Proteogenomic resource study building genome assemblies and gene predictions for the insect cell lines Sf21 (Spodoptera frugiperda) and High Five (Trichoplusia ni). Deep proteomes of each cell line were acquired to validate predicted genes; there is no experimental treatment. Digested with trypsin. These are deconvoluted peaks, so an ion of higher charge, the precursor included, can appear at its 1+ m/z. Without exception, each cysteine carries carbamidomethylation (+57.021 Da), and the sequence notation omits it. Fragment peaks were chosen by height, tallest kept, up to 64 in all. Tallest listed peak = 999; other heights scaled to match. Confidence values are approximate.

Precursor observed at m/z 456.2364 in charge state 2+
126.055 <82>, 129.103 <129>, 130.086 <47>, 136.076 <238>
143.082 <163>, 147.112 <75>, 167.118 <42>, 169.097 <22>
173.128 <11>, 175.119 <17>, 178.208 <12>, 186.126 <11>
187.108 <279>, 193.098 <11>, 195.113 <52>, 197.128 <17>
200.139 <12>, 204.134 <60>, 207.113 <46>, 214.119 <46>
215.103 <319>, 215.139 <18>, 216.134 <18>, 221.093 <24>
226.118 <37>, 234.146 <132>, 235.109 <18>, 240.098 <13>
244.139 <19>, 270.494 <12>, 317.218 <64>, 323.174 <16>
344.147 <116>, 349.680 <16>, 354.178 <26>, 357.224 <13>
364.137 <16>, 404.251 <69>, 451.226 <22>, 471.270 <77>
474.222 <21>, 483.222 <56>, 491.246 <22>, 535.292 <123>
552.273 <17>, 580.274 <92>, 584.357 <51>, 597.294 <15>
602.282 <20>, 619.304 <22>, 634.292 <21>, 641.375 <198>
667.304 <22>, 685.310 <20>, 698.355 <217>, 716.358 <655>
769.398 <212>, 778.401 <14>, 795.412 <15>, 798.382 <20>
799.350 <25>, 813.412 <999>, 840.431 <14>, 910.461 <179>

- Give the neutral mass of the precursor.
  Subtract 1.00728 from the m/z and multiply the result by 2: 910.458 Da.

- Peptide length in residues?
  The peptide is 9 residues long.

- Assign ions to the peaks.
  147.11 y1; 204.13 y2; 317.22 y3; 404.25 y4; 535.29 y5; 698.36 y6; 349.68 y6^2; 769.40 y7; 840.43 y8; 143.08 b2; 214.12 b3; 129.10 y1-18; 130.09 y1-17; 187.11 y2-17; 186.13 a3; 136.08 imm(Y)

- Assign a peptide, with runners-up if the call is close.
  AAAYMSLGK
Probability correct: 0.99

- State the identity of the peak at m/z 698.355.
  The peak at m/z 698.355 is assigned to y6, which represents the last 6 residues (YMSLGK), charge 1+.

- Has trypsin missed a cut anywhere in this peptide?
  No missed cleavages.